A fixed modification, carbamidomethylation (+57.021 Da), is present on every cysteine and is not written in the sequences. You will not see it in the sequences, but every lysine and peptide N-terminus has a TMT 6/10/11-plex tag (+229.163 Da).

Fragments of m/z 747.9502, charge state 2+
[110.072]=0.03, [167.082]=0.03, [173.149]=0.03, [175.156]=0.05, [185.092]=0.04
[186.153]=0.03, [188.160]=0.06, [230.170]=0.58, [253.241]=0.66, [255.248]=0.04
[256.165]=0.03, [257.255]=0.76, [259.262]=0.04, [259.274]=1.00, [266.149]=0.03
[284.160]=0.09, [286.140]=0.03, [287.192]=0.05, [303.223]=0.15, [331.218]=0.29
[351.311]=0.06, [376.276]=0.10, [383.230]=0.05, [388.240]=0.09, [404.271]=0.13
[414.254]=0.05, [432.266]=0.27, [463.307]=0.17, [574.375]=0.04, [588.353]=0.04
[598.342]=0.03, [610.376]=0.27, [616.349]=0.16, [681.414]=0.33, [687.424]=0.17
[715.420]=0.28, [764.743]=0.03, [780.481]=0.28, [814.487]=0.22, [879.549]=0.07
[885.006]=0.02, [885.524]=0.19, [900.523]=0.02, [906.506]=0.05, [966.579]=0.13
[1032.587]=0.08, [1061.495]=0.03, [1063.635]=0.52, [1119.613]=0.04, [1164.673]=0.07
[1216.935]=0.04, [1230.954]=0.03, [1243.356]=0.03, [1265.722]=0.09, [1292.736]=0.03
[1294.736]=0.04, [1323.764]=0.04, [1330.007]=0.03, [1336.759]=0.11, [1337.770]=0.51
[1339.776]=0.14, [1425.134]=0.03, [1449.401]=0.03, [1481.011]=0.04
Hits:
1. TTPSVVAFSK, secure, 99%
Modified residues: only the fixed ones
Formula: C63[13C]8H117N13[15N]2O19
Mass error: -0.1 ppm
Intensity explained: 52%
Protein's organism: Mytilus galloprovincialis
Precursor neutral mass: 1493.886 Da
Stretches of unproven order: none
Peak identities:
[110.072]=0.03 = ?, [167.082]=0.03 = PS-H2O internal, [173.149]=0.03 = ?, [175.156]=0.05 = ?, [185.092]=0.04 = PS internal
[186.153]=0.03 = ?, [188.160]=0.06 = ?, [230.170]=0.58 = whole tag, [253.241]=0.66 = ?, [255.248]=0.04 = ?
[256.165]=0.03 = ?, [257.255]=0.76 = ?, [259.262]=0.04 = ?, [259.274]=1.00 = ?, [266.149]=0.03 = PSV-H2O internal
[284.160]=0.09 = PSV internal, [286.140]=0.03 = TPS internal, [287.192]=0.05 = ?, [303.223]=0.15 = a1, [331.218]=0.29 = b1
[351.311]=0.06 = ?, [376.276]=0.10 = y1, [383.230]=0.05 = PSVV internal, [388.240]=0.09 = ?, [404.271]=0.13 = a2
[414.254]=0.05 = b2-H2O, [432.266]=0.27 = b2, [463.307]=0.17 = y2, [574.375]=0.04 = ?, [588.353]=0.04 = a4
[598.342]=0.03 = b4-H2O, [610.376]=0.27 = y3, [616.349]=0.16 = b4, [681.414]=0.33 = y4, [687.424]=0.17 = a5
[715.420]=0.28 = b5, [764.743]=0.03 = ?, [780.481]=0.28 = y5, [814.487]=0.22 = b6, [879.549]=0.07 = y6
[885.006]=0.02 = ?, [885.524]=0.19 = b7, [900.523]=0.02 = ?, [906.506]=0.05 = ?, [966.579]=0.13 = y7
[1032.587]=0.08 = b8, [1061.495]=0.03 = ?, [1063.635]=0.52 = y8, [1119.613]=0.04 = ?, [1164.673]=0.07 = y9
[1216.935]=0.04 = ?, [1230.954]=0.03 = ?, [1243.356]=0.03 = ?, [1265.722]=0.09 = ?, [1292.736]=0.03 = ?
[1294.736]=0.04 = ?, [1323.764]=0.04 = ?, [1330.007]=0.03 = ?, [1336.759]=0.11 = ?, [1337.770]=0.51 = ?
[1339.776]=0.14 = ?, [1425.134]=0.03 = ?, [1449.401]=0.03 = ?, [1481.011]=0.04 = ?

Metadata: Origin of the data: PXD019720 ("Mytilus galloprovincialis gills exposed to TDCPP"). Derived from Mytilus galloprovincialis. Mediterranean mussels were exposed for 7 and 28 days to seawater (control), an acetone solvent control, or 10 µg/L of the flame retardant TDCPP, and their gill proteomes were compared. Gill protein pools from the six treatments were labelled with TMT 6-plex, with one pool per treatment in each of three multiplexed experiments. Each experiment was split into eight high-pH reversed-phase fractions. Sample details: run type: fraction series; material: gills; mixed conditions: control, solvent control (acetone) and TDCPP 10 µg/L at 7 and 28 days; extract: high pH reversed-phase peptide fraction; fraction: fraction 7. Digestion: trypsin. The peptides were measured on LTQ Orbitrap Elite.